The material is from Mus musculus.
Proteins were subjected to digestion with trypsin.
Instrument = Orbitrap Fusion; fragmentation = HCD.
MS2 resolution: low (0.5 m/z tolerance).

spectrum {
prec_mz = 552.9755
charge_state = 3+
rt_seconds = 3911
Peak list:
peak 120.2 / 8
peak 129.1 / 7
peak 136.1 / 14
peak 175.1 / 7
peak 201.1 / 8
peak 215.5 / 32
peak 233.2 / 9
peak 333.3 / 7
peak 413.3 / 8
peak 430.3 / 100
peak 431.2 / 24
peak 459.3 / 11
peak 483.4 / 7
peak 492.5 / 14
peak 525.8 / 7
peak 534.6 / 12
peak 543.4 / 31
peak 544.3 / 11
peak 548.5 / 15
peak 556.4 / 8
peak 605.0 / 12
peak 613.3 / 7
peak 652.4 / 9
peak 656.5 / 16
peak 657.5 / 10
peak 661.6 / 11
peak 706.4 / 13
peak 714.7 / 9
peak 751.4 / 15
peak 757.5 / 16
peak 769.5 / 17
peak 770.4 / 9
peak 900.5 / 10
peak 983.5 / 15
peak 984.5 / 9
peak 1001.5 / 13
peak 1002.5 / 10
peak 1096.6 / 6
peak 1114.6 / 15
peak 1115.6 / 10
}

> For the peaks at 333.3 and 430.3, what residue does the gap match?
The residue matching the gap of 97.0 is proline (P), residue mass 97.1.

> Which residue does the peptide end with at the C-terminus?
Arginine (R).

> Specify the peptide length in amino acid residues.
Peptide length = 15 residues.

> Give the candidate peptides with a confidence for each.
{"EVDRLGVMTLLPASR": 0.99}

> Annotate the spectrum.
{"y4": 430.3, "y4^2+": 215.5, "y5": 543.4, "y4 13C": 431.2, "b7": 769.5, "y6": 656.5, "y7": 757.5, "b7-18": 751.4, "b9-18": 983.5, "b10": 1114.6, "b9-18^2+": 492.5, "b9": 1001.5, "y5 13C": 544.3, "b10 13C": 1115.6, "b8": 900.5, "b9 13C": 1002.5, "b6-18": 652.4, "b7 13C": 770.4, "b9-18 13C": 984.5, "a2": 201.1, "y4-17": 413.3, "y3": 333.3, "b5": 613.3, "y1": 175.1, "b10-18": 1096.6}

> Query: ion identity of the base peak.
You are looking at y4 at m/z 430.3, which corresponds to the last 4 residues (PASR), charge 1+.

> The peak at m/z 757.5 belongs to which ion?
The ion y7 accounts for m/z 757.5: the last 7 residues (TLLPASR), charge 1+.